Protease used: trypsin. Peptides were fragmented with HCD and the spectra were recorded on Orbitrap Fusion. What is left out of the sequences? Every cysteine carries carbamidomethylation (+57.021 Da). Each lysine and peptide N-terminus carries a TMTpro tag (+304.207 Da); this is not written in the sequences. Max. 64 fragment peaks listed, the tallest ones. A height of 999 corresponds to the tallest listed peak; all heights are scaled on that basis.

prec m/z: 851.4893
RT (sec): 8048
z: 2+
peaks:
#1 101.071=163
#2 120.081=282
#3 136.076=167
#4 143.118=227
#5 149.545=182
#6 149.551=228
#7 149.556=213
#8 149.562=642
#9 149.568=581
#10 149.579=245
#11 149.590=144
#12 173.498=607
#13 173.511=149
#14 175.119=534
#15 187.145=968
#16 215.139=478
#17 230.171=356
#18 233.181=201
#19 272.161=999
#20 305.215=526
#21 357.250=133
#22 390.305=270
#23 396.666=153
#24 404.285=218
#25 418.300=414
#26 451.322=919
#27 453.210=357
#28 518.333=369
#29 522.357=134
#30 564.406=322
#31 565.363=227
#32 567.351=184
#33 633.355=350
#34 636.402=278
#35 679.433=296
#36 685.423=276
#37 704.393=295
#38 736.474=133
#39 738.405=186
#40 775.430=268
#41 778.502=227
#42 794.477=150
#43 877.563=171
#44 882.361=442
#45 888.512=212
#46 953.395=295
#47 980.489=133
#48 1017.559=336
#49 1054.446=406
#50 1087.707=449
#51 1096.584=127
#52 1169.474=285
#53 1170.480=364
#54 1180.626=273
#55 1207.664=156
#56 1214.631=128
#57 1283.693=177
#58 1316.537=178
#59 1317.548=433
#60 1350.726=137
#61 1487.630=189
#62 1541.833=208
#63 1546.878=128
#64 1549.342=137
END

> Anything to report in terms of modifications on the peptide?
No, none to report.

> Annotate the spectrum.
451.322: y1
522.357: y2
685.423: y3
518.333: b3
633.355: b4
704.393: b5
775.430: b6
888.512: b7
1017.559: b8
1180.626: b9
136.076: Imm-Y
305.215: whole tag

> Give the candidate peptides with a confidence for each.
GGVDAALEYAK
Chance of being right: 99%
Competing matches: n/a

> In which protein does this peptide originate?
GEM-interacting protein (Gmip, Q6PGG2), residues 96 to 106.

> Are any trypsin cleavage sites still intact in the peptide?
Zero.